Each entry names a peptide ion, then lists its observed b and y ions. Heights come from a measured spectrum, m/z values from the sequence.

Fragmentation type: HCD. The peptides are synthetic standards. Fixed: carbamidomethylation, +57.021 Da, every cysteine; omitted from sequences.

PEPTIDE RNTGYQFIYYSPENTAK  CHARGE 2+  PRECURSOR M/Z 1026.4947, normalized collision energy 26
147.113 17 y1
218.150 25 y2
319.198 17 y3
433.241 33 y4
659.336 92 y6
720.342 17 b6
746.368 67 y7
867.411 25 b7
909.431 50 y8
917.923 25 b15(2+)
980.495 100 b8
1072.495 67 y9
1143.558 50 b9
1306.621 67 b10
1393.654 75 b11
1619.749 17 b13

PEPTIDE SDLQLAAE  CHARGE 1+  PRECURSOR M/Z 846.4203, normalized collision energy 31
148.060 13 y1
203.066 19 b2
219.098 28 y2
316.150 93 b3
444.209 100 b4
557.293 67 b5
628.330 45 b6

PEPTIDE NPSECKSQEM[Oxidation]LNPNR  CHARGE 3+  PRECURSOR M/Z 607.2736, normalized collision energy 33
175.119 10 y1
193.611 5 y3(2+)
212.103 17 b2
289.162 2 y2
299.135 3 b3
380.692 3 y6(2+)
386.215 100 y3
500.258 57 y4
604.240 3 b10(2+)
613.342 44 y5
616.806 11 y10(2+)
696.822 23 y11(2+)
716.303 1 b6
760.377 16 y6
761.343 18 y12(2+)
804.859 36 y13(2+)
853.385 4 y14(2+)
889.420 12 y7
1017.478 4 y8
1104.510 16 y9
1232.605 2 y10

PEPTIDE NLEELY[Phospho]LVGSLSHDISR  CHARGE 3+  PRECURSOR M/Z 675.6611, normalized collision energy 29
175.119 6 y1
228.134 56 b2
262.151 8 y2
314.164 5 y5(2+)
357.177 26 b3
357.680 7 y6(2+)
375.235 10 y3
414.222 2 y7(2+)
457.738 9 y8(2+)
486.249 43 y9(2+)
490.262 13 y4
535.783 26 y10(2+)
592.325 23 y11(2+)
627.321 15 y5
713.840 55 y12(2+)
714.353 43 y6
770.382 54 y13(2+)
834.903 44 y14(2+)
842.333 2 b6
899.425 100 y15(2+)
914.469 14 y8
955.967 2 y16(2+)
971.490 82 y9
1070.559 31 y10
1183.643 17 y11

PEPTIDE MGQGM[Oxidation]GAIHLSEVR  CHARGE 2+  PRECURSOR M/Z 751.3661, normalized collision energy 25
175.119 49 y1
274.187 73 y2
403.230 18 y3
490.262 54 y4
521.185 18 b5
564.795 16 y10(2+)
593.306 71 y11(2+)
603.346 36 y5
657.335 29 y12(2+)
685.846 65 y13(2+)
740.405 100 y6
762.327 20 b8
853.489 35 y7
899.386 22 b9
924.526 22 y8
981.548 39 y9
1012.470 39 b10
1099.502 16 b11
1128.583 20 y10
1185.604 28 y11
1228.545 38 b12

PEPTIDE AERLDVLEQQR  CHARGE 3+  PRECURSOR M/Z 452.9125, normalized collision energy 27
175.119 9 y1
201.087 1 b2
216.122 1 y3(2+)
280.643 2 y4(2+)
293.153 8 b5(2+)
303.178 12 y2
337.185 8 y5(2+)
342.687 4 b6(2+)
357.188 2 b3
399.229 1 b7(2+)
431.236 50 y3
470.272 2 b4
560.279 100 y4
578.825 4 y9(2+)
585.299 62 b5
643.347 3 y10(2+)
673.363 22 y5
684.367 85 b6
772.431 1 y6
797.452 15 b7
926.494 3 b8

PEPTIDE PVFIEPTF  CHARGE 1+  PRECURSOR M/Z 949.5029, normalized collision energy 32
197.128 51 b2
267.134 18 y2
344.197 100 b3
364.187 34 y3
457.281 24 b4
493.229 7 y4
586.324 28 b5
683.376 5 b6

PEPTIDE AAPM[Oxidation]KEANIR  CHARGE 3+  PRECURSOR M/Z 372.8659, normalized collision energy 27
143.081 32 b2
175.119 11 y1
288.203 10 y2
365.714 11 y6(2+)
402.246 12 y3
439.232 34 y7(2+)
473.283 21 y4
487.758 100 y8(2+)
523.277 4 y9(2+)
602.326 32 y5
730.421 45 y6
877.456 6 y7

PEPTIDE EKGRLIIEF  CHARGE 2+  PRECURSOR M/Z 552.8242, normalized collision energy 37
166.086 100 y1
236.137 2 b4(2+)
292.679 3 b5(2+)
295.129 6 y2
349.221 6 b6(2+)
405.763 5 b7(2+)
470.285 2 b8(2+)
471.267 15 b4
488.303 2 y8(2+)
584.352 19 b5
697.436 69 b6
810.520 45 b7
847.504 45 y7
939.562 29 b8
975.599 1 y8

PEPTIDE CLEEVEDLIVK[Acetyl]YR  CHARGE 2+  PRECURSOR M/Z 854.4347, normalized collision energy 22
175.119 11 y1
274.122 41 b2
338.182 75 y2
403.165 39 b3
508.288 77 y3
532.207 41 b4
607.356 85 y4
631.276 54 b5
720.440 61 y5
875.345 22 b7
948.551 16 y7
988.429 50 b8
1077.594 100 y8
1101.513 59 b9
1176.662 55 y9
1200.582 18 b10
1305.705 36 y10
1370.687 29 b11
1434.747 32 y11